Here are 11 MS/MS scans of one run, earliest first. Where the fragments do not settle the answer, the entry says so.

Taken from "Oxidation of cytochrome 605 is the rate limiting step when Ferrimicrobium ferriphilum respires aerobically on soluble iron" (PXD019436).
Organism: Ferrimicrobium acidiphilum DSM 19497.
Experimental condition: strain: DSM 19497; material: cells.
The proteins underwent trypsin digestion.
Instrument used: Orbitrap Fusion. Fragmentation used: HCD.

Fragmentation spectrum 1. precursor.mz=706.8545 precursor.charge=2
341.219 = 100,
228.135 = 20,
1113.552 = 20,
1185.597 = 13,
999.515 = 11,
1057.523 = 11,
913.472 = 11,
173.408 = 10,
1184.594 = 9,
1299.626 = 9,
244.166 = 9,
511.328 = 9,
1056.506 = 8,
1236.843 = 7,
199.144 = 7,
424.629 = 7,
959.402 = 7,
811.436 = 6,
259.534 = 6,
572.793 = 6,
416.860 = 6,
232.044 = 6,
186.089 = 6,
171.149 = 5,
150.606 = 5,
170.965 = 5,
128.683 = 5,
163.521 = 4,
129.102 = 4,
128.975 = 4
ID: INAGGSTAN(+0.98)N(+0.98)GIPPK 45% / IN(+0.98)AGGSTANN(+0.98)GIPPK 35% / other 20%
The site of the modification is ambiguous.
Matched peaks (first sequence): 129.102 y1-H2O, 186.089 internal NA, 228.135 b2, 244.166 y2, 341.219 y3, 511.328 y5, 913.472 y9, 959.402 b11, 1057.523 y11, 1185.597 y13, 1299.626 y14

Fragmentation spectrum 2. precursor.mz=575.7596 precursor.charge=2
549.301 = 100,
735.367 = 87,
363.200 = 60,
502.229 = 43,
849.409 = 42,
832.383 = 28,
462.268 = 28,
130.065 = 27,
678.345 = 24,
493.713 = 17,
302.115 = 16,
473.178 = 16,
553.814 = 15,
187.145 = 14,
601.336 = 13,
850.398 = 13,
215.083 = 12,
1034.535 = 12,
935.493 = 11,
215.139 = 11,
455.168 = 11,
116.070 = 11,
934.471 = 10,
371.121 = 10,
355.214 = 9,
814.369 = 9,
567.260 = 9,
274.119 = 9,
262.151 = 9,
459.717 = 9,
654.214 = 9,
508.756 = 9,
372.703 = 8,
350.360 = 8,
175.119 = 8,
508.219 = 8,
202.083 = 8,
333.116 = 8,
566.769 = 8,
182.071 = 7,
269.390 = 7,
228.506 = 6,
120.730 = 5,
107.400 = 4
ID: (+27.99)-WSNGESVTSR 90%
Matched peaks: 175.119 y1, 202.083 internal SN, 215.083 b1, 262.151 y2, 274.119 a2, 302.115 b2, 363.200 y3, 455.168 b4-H2O, 459.717 y9-H2O++, 462.268 y4, 473.178 b4, 549.301 y5, 678.345 y6, 735.367 y7, 832.383 y8-NH3, 849.409 y8

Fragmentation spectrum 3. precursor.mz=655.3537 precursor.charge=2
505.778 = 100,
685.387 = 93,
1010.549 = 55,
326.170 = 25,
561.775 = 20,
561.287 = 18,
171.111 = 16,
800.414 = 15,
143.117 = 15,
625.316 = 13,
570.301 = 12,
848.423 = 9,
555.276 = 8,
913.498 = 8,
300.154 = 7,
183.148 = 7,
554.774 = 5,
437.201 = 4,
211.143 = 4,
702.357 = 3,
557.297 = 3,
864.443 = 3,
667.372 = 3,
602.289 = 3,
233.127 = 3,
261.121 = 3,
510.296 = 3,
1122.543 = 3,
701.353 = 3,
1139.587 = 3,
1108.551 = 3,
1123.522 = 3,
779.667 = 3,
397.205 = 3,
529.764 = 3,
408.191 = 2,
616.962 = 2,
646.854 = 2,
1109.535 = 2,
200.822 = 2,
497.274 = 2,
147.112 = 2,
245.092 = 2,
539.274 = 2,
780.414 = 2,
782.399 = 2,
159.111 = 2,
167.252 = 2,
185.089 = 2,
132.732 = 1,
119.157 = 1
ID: GLEPIDPPKSEK 99%
Matched peaks: 143.117 a2, 147.112 y1, 171.111 b2, 183.148 internal PI-CO, 211.143 internal PI, 300.154 b3, 326.170 internal PID, 397.205 b4, 497.274 y9-NH3++, 505.778 y9++, 510.296 b5, 561.287 y10-H2O++, 570.301 y10++, 625.316 b6, 667.372 y6-H2O, 685.387 y6, 782.399 y7-H2O, 800.414 y7, 913.498 y8, 1010.549 y9, 1139.587 y10

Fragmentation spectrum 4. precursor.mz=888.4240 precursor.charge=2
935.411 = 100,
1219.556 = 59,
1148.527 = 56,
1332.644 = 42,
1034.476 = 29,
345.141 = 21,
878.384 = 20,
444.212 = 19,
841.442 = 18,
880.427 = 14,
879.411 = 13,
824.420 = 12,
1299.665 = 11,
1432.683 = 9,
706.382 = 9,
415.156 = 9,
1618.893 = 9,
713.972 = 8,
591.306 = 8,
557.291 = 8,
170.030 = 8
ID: TENVLANVGGDDITDSR 99%
Matched peaks: 345.141 b3, 444.212 b4, 557.291 b5, 591.306 y5, 824.420 b8-NH3, 841.442 b8, 878.384 y8, 879.411 prec-H2O++, 935.411 y9, 1034.476 y10, 1148.527 y11, 1219.556 y12, 1332.644 y13

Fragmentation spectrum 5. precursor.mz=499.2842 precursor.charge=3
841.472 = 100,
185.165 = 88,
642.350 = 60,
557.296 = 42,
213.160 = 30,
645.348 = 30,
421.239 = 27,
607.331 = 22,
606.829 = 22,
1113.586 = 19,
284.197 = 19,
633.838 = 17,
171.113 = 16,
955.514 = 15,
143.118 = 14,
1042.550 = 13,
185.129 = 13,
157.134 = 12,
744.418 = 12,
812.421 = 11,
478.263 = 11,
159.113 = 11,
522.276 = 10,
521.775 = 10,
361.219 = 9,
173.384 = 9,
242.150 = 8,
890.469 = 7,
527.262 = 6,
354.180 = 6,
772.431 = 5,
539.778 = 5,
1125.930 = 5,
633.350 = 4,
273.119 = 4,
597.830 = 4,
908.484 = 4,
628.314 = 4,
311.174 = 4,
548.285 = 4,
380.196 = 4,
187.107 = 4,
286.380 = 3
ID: VIAVASNPVFHSVR 99%
Matched peaks: 143.118 internal AV-CO, 157.134 internal IA-CO, 159.113 internal SV-CO, 171.113 internal AV, 185.129 internal IA, 185.165 a2, 187.107 internal SV, 213.160 b2, 242.150 internal AVA, 273.119 internal ASN, 284.197 b3, 311.174 internal NPV, 361.219 y3, 421.239 y7++, 478.263 y8++, 521.775 y9++, 522.276 y9++ iso1, 548.285 y10-H2O++, 557.296 y10++, 597.830 y11-H2O++, 606.829 y11++, 607.331 y11++ iso1, 628.314 y5-NH3, 633.350 y12-H2O++, 633.838 y12-NH3++, 642.350 y12++, 645.348 y5, 744.418 y6, 841.472 y7, 955.514 y8, 1042.550 y9, 1113.586 y10

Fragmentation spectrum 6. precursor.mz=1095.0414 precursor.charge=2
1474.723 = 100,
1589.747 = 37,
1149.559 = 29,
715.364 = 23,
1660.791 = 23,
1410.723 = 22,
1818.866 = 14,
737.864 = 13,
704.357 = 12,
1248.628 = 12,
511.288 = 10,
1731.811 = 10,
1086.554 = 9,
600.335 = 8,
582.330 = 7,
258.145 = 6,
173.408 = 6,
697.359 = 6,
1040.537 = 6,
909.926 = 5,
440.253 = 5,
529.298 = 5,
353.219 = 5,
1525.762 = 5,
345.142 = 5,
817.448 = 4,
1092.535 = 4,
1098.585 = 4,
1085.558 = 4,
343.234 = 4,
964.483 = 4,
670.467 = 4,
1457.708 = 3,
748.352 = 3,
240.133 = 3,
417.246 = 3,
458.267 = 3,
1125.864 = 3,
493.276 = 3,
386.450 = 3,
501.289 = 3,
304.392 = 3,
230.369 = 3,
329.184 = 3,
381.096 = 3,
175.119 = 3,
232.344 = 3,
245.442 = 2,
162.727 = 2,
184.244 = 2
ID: VASISAADPEVGQM(+15.99)ISEAIER 99%
Matched peaks: 175.119 y1, 240.133 b3-H2O, 258.145 b3, 345.142 internal SAAD, 353.219 b4-H2O, 417.246 y3, 440.253 b5-H2O, 458.267 b5, 511.288 b6-H2O, 529.298 b6, 582.330 b7-H2O, 600.335 b7, 697.359 b8-H2O, 704.357 y6, 715.364 b8, 737.864 y13++, 817.448 y7, 909.926 y17++, 964.483 y8, 1040.537 b11, 1085.558 y10-CH4SO, 1092.535 y9, 1149.559 y10, 1248.628 y11, 1410.723 y13-CH4SO, 1457.708 y13-NH3, 1474.723 y13, 1589.747 y14, 1660.791 y15, 1731.811 y16, 1818.866 y17

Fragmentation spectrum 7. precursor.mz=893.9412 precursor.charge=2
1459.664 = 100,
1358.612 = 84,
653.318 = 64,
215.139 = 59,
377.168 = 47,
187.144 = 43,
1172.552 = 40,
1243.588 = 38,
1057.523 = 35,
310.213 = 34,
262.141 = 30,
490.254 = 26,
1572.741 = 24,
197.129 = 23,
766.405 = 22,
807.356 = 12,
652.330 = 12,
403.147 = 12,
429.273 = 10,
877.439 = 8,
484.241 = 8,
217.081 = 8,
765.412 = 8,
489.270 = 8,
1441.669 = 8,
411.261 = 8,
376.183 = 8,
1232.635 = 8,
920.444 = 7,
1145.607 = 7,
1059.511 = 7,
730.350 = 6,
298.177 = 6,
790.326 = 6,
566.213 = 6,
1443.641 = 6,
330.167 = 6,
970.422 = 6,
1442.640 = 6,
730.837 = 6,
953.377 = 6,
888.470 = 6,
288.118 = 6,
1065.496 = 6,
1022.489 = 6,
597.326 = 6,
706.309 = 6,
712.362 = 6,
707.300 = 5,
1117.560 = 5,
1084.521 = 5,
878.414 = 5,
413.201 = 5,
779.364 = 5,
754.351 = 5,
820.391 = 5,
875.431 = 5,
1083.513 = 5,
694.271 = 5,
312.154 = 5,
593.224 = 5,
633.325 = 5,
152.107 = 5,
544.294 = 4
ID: LTITN(+0.98)ADYQIYLN(+0.98)DK 99%
Matched peaks: 187.144 a2, 197.129 b2-H2O, 215.139 b2, 217.081 internal TN(+0.98), 262.141 y2, 288.118 internal TN(+0.98)A, 310.213 b3-H2O, 312.154 internal ITN(+0.98)-H2O, 330.167 internal ITN(+0.98), 377.168 y3, 403.147 internal TN(+0.98)AD, 411.261 b4-H2O, 429.273 b4, 490.254 y4, 544.294 b5, 597.326 b6-H2O, 653.318 y5, 712.362 b7-H2O, 766.405 y6, 877.439 y7-NH3, 1057.523 y8, 1172.552 y9, 1243.588 y10, 1358.612 y11, 1441.669 y12-H2O, 1442.640 y12-NH3, 1443.641 y12-NH3 iso1, 1459.664 y12, 1572.741 y13

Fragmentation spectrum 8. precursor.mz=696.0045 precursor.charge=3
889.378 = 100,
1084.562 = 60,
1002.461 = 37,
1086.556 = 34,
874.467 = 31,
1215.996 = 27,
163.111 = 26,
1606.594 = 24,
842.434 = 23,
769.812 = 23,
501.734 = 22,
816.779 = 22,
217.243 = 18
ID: VKDLDVDGLELGDDAFDHL 60% / other 40%
Matched peaks: 501.734 y9++, 842.434 b8, 889.378 y8, 1002.461 y9, 1084.562 b10

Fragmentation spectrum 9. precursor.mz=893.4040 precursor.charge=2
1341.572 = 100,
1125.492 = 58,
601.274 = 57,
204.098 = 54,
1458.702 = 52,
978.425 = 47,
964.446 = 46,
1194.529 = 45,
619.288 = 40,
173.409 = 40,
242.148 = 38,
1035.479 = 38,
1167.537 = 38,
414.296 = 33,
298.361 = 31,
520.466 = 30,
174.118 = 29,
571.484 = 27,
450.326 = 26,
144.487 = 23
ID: EALM(+15.99)ASPFDFSELQAN 90%
Matched peaks: 204.098 y2, 242.148 internal LQ, 601.274 b6-H2O, 978.425 b9, 1125.492 b10, 1167.537 y10, 1194.529 b11-H2O, 1341.572 b12

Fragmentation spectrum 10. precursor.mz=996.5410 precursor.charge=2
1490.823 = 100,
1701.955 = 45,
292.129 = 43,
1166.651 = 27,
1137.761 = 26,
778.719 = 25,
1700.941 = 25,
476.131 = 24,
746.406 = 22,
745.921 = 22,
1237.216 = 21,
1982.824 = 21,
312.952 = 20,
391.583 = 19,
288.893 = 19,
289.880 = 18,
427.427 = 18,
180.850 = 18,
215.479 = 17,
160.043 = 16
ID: YQPLPAGVFVSLFPGFPR 60% / other 40%
Matched peaks: 292.129 b2, 745.921 y14++, 1166.651 y10, 1490.823 y14, 1700.941 y16, 1701.955 y16 iso1

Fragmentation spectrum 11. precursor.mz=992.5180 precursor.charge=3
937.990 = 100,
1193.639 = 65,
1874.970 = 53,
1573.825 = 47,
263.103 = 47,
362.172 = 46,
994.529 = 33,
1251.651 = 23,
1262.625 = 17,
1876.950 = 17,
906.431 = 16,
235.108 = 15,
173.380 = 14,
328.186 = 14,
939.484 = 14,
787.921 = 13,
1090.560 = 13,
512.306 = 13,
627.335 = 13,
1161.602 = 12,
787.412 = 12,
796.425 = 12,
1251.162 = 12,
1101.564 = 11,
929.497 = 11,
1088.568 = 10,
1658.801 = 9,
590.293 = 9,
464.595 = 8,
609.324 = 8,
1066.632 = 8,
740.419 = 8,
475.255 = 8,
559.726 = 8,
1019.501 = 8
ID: DFVLN(+0.98)PLSTLPGFPTLTAAIATYEHASK 90%
Matched peaks: 235.108 a2, 263.103 b2, 328.186 internal VLN(+0.98), 362.172 b3, 475.255 b4, 512.306 internal PLSTL, 590.293 b5, 787.412 y15++, 787.921 y15++ iso1, 906.431 y8, 937.990 y18++, 994.529 y19++, 1088.568 y21++, 1090.560 y10, 1161.602 y11, 1193.639 y23++, 1251.162 y24++, 1262.625 y12, 1573.825 y15, 1874.970 y18